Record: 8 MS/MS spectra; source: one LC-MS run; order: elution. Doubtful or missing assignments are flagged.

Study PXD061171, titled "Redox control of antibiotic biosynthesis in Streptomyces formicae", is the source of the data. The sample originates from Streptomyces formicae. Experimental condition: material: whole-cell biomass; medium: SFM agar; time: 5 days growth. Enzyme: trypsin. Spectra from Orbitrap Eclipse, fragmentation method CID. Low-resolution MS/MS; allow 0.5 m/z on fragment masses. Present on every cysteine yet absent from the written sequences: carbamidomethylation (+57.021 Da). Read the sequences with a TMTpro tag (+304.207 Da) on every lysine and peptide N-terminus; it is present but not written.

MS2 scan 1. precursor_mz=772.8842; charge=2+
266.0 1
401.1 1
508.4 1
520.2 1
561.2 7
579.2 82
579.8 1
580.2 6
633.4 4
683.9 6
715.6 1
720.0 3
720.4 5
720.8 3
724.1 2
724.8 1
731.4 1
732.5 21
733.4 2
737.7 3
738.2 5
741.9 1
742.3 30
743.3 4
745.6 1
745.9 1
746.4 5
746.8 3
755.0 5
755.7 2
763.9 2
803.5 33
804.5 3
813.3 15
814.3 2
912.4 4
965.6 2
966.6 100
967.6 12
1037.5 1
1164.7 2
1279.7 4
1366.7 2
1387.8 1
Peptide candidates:
#1 SGALVAYPTDSC (99%)
Modified residues: only the fixed ones
Elemental formula: C60[13C]7H106N14[15N]2O23S
Theoretical neutral mass: 1543.7513 Da
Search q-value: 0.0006
Protein's organism: Streptomyces formicae
Measured neutral mass: 1543.754 Da
Residues whose order the peaks leave open: S1-L4, P8-T9, S11-C12
Peaks accounted for: {"561.2": "y5-H2O", "579.2": "y5", "633.4": "b4", "732.5": "b5", "733.4": "b5 M+1", "742.3": "y6", "743.3": "y6 M+1", "803.5": "b6", "804.5": "b6 M+1", "813.3": "y7", "814.3": "y7 M+1", "912.4": "y8", "966.6": "b7", "967.6": "b7 M+1", "1164.7": "b9", "1279.7": "b10"}

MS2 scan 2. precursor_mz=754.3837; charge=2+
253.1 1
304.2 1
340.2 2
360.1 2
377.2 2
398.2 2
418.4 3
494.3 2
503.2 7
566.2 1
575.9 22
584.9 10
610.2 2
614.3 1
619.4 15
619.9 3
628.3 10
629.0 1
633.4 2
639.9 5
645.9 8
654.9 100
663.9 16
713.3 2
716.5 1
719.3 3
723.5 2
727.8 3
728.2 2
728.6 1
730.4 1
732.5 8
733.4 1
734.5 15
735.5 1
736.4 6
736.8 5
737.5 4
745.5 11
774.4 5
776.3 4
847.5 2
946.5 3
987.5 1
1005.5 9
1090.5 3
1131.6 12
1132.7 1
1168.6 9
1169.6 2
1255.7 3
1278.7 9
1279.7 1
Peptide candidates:
#1 LGGTVDGTYSAY (90%)
Modified residues: only the fixed ones
Elemental formula: C61[13C]7H103N13[15N]2O23
Theoretical neutral mass: 1506.7527 Da
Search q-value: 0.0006
Protein's organism: Streptomyces formicae
Measured neutral mass: 1506.753 Da
Residues whose order the peaks leave open: G2-T4, G7-T8, A11-Y12
Peaks accounted for: {"253.1": "y2", "340.2": "y3", "418.4": "b1", "503.2": "y4", "633.4": "b4", "732.5": "b5", "733.4": "b5 M+1", "745.5": "prec-H2O++", "776.3": "y7", "847.5": "b6", "987.5": "b8-H2O", "1005.5": "b8", "1090.5": "y11", "1168.6": "b9", "1169.6": "b9 M+1", "1255.7": "b10"}

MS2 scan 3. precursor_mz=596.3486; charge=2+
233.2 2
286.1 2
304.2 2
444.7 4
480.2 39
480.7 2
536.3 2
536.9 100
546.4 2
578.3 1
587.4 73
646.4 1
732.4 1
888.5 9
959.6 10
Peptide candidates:
#1 AGLGEGVALT (90%)
Modified residues: only the fixed ones
Elemental formula: C46[13C]7H91N11[15N]2O17
Theoretical neutral mass: 1190.6831 Da
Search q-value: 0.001
Protein's organism: Streptomyces formicae
Measured neutral mass: 1190.683 Da
Residues whose order the peaks leave open: A1-L3, G4-E5, G6-V7, L9-T10
Peaks accounted for: {"233.2": "y2", "304.2": "y3", "444.7": "b7++", "546.4": "b3", "587.4": "prec-H2O++", "732.4": "b5", "888.5": "b7", "959.6": "b8"}

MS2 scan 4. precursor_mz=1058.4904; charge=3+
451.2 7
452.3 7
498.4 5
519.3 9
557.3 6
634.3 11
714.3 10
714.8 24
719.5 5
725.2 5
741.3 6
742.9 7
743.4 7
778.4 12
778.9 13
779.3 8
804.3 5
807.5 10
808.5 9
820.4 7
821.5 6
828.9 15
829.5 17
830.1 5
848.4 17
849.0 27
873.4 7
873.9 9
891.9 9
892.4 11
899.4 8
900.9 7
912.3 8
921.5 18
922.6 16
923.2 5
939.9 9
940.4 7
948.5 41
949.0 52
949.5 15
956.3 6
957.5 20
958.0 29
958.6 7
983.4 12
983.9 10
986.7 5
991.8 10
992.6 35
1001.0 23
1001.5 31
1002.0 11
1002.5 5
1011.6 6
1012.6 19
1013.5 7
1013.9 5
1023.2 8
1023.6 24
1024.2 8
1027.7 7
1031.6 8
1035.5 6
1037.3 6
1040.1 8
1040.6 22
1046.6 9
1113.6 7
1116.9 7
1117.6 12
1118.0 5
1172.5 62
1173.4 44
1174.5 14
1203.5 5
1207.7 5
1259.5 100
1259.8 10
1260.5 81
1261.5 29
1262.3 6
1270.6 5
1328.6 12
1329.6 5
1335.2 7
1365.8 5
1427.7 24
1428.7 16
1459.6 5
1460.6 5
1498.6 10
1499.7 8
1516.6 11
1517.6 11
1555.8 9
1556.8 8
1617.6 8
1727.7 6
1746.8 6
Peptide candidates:
#1 FSSDGTITSQVGATGSLSPYDYDGGDDR with an M+1 precursor (99%)
Modified residues: only the fixed ones
Elemental formula: C128[13C]7H203N33[15N]2O53
Theoretical neutral mass: 3171.4441 Da
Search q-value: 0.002
Protein's organism: Streptomyces formicae
Measured neutral mass: 3172.449 Da (M+1 peak)
Residues whose order the peaks leave open: S2-D4, G5-T6, S9-Q10, G12-A13, P19-Y20, D21-Y22, G24-R28
Peaks accounted for: {"452.3": "b1", "519.3": "y5", "634.3": "y6", "741.3": "b4", "828.9": "b14++", "873.9": "y17++", "899.4": "b6", "900.9": "b16++", "912.3": "y8", "923.2": "y18++", "948.5": "b17-H2O++", "958.0": "b17++", "1001.5": "b18++", "1012.6": "b7", "1013.5": "b7 M+1", "1040.6": "b19-H2O++", "1113.6": "b8", "1172.5": "y10", "1173.4": "y10 M+1", "1259.5": "y11", "1328.6": "b10", "1329.6": "b10 M+1", "1427.7": "b11", "1428.7": "b11 M+1", "1459.6": "y13", "1460.6": "y13 M+1", "1516.6": "y14", "1517.6": "y14 M+1", "1555.8": "b13", "1556.8": "b13 M+1", "1617.6": "y15", "1727.7": "y17-H2O"}

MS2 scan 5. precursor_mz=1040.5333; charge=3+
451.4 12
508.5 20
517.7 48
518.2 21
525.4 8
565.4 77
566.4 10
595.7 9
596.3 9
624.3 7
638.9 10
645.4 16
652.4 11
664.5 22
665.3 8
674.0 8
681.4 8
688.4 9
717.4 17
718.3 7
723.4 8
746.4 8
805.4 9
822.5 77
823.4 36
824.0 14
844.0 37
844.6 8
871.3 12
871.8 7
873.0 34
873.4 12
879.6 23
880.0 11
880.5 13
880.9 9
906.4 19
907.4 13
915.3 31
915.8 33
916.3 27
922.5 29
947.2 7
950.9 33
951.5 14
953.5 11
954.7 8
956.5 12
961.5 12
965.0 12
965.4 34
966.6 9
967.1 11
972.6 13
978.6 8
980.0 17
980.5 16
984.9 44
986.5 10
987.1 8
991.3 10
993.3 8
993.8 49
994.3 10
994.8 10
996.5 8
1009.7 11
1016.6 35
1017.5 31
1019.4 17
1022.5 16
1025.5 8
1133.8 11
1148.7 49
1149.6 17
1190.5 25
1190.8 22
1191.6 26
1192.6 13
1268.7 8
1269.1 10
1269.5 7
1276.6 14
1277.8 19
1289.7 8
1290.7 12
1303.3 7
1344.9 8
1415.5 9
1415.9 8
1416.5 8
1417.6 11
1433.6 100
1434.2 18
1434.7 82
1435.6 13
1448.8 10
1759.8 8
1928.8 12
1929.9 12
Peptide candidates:
#1 TATSDFNGDGYPDLAVGVPDGTVGGK with an M+1 precursor (80%)
#2 TATSDFN(+0.98)GDGYPDLAVGVPDGTVGGK (10%)
Deamidation and a 13C precursor both add about 1 Da.
Protein's organism: Streptomyces formicae
Measured neutral mass: 3118.578 Da (M+1 peak)
Peaks accounted for under the best match: {"451.4": "y1", "508.5": "y2", "517.7": "y8++", "565.4": "y3", "566.4": "y3 M+1", "645.4": "y11++", "664.5": "y4", "805.4": "y6-NH3", "822.5": "y6", "844.0": "y15++", "880.0": "b14++", "906.4": "b15-H2O++", "915.8": "b15++", "953.5": "y17++", "965.4": "b16++", "993.8": "b17++", "1016.6": "y8-H2O", "1190.8": "y10", "1268.7": "b23-H2O++", "1277.8": "b23++", "1289.7": "y11", "1433.6": "b11", "1928.8": "b16", "1929.9": "b16 M+1"}

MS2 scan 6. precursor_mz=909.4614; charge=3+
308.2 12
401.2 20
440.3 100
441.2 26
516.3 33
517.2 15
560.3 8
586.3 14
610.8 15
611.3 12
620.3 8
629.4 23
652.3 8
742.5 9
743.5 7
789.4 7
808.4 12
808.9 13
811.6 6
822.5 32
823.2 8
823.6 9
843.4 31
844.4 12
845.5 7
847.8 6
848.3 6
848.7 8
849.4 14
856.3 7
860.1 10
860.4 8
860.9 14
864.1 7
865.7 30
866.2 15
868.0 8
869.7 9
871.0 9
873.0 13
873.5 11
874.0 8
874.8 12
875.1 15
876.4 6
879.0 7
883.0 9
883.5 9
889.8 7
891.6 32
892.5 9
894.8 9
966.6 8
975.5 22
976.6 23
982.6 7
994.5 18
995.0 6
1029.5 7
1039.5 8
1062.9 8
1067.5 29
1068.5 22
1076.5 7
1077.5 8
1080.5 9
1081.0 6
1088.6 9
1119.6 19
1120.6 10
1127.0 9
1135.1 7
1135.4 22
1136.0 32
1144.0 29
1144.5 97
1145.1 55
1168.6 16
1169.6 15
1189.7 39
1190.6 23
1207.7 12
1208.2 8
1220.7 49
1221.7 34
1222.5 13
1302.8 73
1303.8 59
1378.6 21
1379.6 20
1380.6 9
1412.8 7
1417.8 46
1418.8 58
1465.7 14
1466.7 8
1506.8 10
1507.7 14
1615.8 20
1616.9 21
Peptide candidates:
#1 DVTAMSPLTPQDLAN(+0.98)QNGQPPLGG (40%)
#2 DVTAMSPLTPQDLANQN(+0.98)GQPPLGG (35%)
Measured neutral mass: 2725.362 Da
Peaks accounted for under the best match: {"440.3": "y5", "441.2": "y5 M+1", "620.3": "b3", "822.5": "b5", "849.4": "y9-H2O", "864.1": "b14-H2O++", "873.0": "b14++", "891.6": "b6-H2O", "892.5": "b6-H2O M+1", "982.6": "y10", "994.5": "b16++", "1080.5": "b18++", "1119.6": "b8", "1120.6": "b8 M+1", "1135.1": "b19-H2O++", "1144.5": "b19++", "1220.7": "b9", "1221.7": "b9 M+1", "1417.8": "a11", "1506.8": "y15"}

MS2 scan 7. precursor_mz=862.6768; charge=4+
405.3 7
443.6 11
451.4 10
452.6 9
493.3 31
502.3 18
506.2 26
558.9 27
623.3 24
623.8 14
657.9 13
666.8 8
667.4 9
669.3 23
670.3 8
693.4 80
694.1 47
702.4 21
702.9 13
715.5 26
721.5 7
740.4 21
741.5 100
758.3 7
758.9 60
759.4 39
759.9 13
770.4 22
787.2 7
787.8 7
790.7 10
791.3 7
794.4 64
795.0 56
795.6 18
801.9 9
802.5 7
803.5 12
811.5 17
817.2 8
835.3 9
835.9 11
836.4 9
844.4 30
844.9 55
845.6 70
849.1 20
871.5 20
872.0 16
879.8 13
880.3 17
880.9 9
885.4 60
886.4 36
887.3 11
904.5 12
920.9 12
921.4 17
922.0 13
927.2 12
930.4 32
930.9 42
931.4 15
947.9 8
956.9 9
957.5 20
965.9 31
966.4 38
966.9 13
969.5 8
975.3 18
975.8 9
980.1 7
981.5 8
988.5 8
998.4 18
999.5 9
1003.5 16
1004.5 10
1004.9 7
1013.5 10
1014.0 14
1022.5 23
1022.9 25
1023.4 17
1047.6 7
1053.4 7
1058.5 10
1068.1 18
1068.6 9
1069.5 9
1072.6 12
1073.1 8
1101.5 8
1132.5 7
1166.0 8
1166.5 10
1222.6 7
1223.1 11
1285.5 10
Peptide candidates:
#1 ALQDATVLESALATADTWTDALDTYDTDR with an M+1 precursor (99%)
Modified residues: only the fixed ones
Elemental formula: C142[13C]7H233N35[15N]2O56
Theoretical neutral mass: 3445.6697 Da
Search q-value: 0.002
Protein's organism: Streptomyces formicae
Measured neutral mass: 3446.678 Da (M+1 peak)
Residues whose order the peaks leave open: A1-A5, S10-A11, D16-T17, T19-A21, D26-R29
Peaks accounted for: {"506.2": "y4", "669.3": "y5", "670.3": "y5 M+1", "770.4": "y6", "803.5": "b5", "844.4": "y14++", "879.8": "y15++", "885.4": "y7", "886.4": "y7 M+1", "904.5": "b6", "930.9": "y16++", "966.4": "y17++", "981.5": "y8-NH3", "988.5": "b17++", "998.4": "y8", "999.5": "y8 M+1", "1003.5": "b7", "1004.5": "b7 M+1", "1022.5": "y18++", "1101.5": "y20++", "1166.0": "y21++", "1222.6": "y22++", "1285.5": "y11"}

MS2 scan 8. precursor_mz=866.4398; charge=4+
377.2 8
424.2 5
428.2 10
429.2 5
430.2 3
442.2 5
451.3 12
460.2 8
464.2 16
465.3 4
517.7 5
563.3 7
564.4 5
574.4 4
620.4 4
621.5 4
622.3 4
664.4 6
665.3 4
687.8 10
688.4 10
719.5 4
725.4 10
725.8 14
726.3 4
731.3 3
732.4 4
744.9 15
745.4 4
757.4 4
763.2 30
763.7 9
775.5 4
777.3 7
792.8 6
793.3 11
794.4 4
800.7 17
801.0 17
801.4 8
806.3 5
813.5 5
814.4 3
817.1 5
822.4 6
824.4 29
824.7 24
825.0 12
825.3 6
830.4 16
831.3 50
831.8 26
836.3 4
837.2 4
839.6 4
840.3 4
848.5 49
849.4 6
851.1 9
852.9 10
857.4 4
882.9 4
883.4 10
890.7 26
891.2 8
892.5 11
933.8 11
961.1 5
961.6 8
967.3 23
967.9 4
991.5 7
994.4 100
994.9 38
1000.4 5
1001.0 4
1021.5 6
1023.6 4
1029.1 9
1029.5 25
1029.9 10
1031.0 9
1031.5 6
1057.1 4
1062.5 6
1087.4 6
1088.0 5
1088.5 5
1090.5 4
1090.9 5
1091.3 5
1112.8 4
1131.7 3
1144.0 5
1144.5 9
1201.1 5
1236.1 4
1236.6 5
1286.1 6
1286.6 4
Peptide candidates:
#1 SEDRPGDDAESDWPAQILLAVVETVSTTR with an M+1 precursor (95%)
Modified residues: only the fixed ones
Elemental formula: C142[13C]7H238N38[15N]2O54
Theoretical neutral mass: 3460.7283 Da
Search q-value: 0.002
Protein's organism: Streptomyces formicae
Measured neutral mass: 3461.730 Da (M+1 peak)
Residues whose order the peaks leave open: S1-P14, Q16-L18, T27-R29
Peaks accounted for: {"377.2": "y3", "464.2": "y4", "465.3": "y4 M+1", "563.3": "y5", "664.4": "y6", "793.3": "y7", "794.4": "y7 M+1", "801.0": "y15++", "892.5": "y8", "967.3": "b15++", "991.5": "y9", "1062.5": "y10", "1144.5": "b18++"}